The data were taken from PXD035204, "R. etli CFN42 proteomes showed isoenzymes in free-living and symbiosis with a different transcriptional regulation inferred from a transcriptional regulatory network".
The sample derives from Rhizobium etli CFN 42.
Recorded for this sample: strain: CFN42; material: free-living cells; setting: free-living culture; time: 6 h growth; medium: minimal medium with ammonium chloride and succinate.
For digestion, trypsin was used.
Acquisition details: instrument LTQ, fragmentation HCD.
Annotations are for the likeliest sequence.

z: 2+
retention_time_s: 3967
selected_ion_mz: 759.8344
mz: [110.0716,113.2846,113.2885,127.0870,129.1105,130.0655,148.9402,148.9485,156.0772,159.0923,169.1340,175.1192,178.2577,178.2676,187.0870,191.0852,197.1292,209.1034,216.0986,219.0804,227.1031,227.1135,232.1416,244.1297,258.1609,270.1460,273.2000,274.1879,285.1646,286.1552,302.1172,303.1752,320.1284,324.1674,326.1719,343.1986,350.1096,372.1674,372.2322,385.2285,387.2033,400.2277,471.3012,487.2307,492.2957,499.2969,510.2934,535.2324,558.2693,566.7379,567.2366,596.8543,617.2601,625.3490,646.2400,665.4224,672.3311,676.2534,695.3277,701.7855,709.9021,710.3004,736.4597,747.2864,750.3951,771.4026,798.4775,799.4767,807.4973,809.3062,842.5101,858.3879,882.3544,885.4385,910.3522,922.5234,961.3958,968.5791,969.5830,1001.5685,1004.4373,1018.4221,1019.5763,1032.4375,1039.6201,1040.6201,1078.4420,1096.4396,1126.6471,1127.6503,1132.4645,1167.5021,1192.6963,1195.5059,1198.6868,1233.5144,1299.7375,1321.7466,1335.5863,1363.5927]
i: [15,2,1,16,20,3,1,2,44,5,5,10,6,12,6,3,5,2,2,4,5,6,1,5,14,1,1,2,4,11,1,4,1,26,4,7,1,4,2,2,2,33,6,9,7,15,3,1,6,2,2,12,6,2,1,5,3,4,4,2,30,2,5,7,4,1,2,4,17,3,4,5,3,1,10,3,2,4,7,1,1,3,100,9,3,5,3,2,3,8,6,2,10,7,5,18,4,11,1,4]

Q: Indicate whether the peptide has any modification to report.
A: Yes. To be listed: carbamidomethylation on C5.

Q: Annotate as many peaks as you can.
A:
110.0716 → immonium H
156.0772 → y1
159.0923 → immonium W
209.1034 → y2-18
227.1135 → y2
258.1609 → a2
286.1552 → b2
324.1674 → y3
372.1674 → int. YHA
387.2033 → b3
487.2307 → y4
535.2324 → int. YHAY
558.2693 → y5
566.7379 → y9^2+
567.2366 → y9^2+ iso1
617.2601 → y10^2+
695.3277 → y6
701.7855 → y11-17^2+
710.3004 → y11^2+
858.3879 → y7
961.3958 → b7
1004.4373 → a8
1018.4221 → y8
1032.4375 → b8
1132.4645 → y9
1167.5021 → a9
1195.5059 → b9
1233.5144 → y10
1363.5927 → b11

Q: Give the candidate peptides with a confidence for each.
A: VWTNC(cam)YHAYPAH (confident)

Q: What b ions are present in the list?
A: b2, b3, b7, b8, b9 and b11.